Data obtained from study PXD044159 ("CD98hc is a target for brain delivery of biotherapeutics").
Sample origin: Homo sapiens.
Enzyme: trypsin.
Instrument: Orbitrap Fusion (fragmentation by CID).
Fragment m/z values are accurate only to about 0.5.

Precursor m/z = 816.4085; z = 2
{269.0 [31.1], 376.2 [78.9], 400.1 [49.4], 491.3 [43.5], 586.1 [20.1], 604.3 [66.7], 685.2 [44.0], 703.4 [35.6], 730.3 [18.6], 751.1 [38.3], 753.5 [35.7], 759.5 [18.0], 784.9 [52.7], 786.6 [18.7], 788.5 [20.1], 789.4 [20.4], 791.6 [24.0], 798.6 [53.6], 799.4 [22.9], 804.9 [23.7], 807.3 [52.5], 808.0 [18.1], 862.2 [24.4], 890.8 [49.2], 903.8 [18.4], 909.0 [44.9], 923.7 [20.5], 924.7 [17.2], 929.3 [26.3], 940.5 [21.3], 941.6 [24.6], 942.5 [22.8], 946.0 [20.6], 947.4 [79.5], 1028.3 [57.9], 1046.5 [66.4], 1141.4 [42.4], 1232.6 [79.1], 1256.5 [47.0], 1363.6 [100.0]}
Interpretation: MHMWVEDVLDK[TMT6plex] [99%]
Mods: a TMT 6/10/11-plex tag on K11; Theoretical neutral mass: 1630.8050 Da; Share of listed intensity explained: 62%; Species: Homo sapiens; Measured neutral mass: 1630.802 Da; Stretches of unproven order: E6-D7
Peak labels:
- 269.0: b2
- 376.2: y1
- 400.1: b3
- 491.3: y2
- 586.1: b4
- 604.3: y3
- 685.2: b5
- 703.4: y4
- 751.1: y10²⁺
- 807.3: p-H2O²⁺
- 929.3: b7
- 947.4: y6
- 1028.3: b8
- 1046.5: y7
- 1141.4: b9
- 1232.6: y8
- 1256.5: b10
- 1363.6: y9